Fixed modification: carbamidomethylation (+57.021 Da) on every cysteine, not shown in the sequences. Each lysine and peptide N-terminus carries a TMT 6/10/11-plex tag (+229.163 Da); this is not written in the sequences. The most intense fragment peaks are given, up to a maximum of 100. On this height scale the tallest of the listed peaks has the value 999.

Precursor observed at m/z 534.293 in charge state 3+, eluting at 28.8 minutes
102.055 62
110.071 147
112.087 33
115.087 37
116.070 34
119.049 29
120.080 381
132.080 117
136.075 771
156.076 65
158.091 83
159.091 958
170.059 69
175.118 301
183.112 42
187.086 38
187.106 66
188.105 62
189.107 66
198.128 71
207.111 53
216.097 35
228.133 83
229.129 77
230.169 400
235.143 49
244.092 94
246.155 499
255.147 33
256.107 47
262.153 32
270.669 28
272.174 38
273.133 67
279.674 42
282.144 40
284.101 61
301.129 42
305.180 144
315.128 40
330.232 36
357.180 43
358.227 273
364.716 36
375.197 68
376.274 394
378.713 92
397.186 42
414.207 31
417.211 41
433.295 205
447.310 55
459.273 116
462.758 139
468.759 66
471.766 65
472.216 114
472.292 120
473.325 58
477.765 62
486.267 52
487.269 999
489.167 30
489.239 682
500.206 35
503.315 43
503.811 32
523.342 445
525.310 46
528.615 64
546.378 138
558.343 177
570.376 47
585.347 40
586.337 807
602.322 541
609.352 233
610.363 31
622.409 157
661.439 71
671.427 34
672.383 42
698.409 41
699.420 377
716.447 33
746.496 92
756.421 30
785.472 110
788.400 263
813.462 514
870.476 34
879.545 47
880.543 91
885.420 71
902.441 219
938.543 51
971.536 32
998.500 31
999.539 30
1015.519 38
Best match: QEVLNWLNEAR
Confidence: near certain, 99%
Modified residues: only the fixed ones; Calculated monoisotopic mass: 1599.8572 Da; Bonds covered: 10 of 10; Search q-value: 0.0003; Order not shown by the fragments: none
Assigned peaks:
487.269	b2
159.091	imm W
586.337	b3
489.239	y4
602.322	y5
813.462	b5
246.155	y2
230.169	whole tag
699.420	b4
175.118	y1
358.227	b1
788.400	y6
902.441	y7
558.343	a3
459.273	a2
472.216	y4-NH3
785.472	a5
244.092	internal-NE
158.091	y1-NH3
228.133	internal-LN
229.129	y2-NH3
885.420	y7-NH3
375.197	y3
273.133	internal-NW-CO
528.615	precursor-NH3 3+
102.055	imm E
301.129	internal-NW
315.128	internal-NEA
1015.519	y8
330.232	a1
216.097	internal-NE-CO
671.427	a4
112.087	imm R-NH3
998.500	y8-NH3
999.539	b6

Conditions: The material is from Gallus gallus. Conditions of this sample: strain: specific-pathogen-free chicken; material: bursa of Fabricius; fraction: 5. Digestion protease: trypsin. MS2 spectra: HCD, acquired on Q Exactive Plus.